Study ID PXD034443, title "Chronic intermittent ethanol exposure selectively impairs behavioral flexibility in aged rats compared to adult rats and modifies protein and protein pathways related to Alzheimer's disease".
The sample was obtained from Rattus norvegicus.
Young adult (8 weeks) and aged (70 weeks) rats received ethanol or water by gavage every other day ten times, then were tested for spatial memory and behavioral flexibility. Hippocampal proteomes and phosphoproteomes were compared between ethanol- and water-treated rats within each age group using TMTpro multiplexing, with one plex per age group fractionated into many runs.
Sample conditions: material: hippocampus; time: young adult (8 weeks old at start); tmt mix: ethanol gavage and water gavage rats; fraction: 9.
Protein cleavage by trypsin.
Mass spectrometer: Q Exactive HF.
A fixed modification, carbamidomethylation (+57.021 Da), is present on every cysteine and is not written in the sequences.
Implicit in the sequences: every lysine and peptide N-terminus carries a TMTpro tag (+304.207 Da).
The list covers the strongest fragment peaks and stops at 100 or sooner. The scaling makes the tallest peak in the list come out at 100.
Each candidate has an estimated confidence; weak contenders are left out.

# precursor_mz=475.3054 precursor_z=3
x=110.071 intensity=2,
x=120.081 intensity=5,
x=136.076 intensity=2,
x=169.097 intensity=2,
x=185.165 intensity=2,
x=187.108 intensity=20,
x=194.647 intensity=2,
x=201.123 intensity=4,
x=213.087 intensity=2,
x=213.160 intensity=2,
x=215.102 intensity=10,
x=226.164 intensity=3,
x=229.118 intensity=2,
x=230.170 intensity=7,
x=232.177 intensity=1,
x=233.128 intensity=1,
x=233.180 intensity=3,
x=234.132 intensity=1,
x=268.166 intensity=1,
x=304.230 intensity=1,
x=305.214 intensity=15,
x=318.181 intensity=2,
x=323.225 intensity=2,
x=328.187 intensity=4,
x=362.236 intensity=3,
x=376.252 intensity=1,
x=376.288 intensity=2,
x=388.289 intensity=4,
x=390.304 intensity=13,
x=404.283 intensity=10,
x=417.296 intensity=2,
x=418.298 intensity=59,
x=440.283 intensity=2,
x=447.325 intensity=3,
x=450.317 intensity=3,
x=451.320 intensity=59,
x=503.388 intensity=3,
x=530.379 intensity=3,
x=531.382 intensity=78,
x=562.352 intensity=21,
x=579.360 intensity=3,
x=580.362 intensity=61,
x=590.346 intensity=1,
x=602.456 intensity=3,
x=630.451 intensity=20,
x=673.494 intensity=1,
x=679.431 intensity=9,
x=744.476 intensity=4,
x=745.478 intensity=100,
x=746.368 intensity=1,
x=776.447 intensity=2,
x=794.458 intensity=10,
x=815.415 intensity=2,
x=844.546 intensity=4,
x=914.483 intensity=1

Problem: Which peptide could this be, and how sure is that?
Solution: ILVDVEK
How sure: 99%
Also possible: none found

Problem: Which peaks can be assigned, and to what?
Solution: 451.32 = y1; 226.16 = y1++; 580.36 = y2; 679.43 = y3; 794.46 = y4; 418.30 = b1; 531.38 = b2; 630.45 = b3; 745.48 = b4; 844.55 = b5; 562.35 = y2-H2O; 776.45 = y4-H2O; 390.30 = a1; 503.39 = a2; 602.46 = a3; 185.17 = int(LV-CO); 187.11 = int(VD-CO); 201.12 = int(VE-CO); 213.16 = int(LV); 215.10 = int(VD); 229.12 = int(VE); 328.19 = int(LVD); 305.21 = whole tag

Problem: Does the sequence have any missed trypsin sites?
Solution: No missed sites.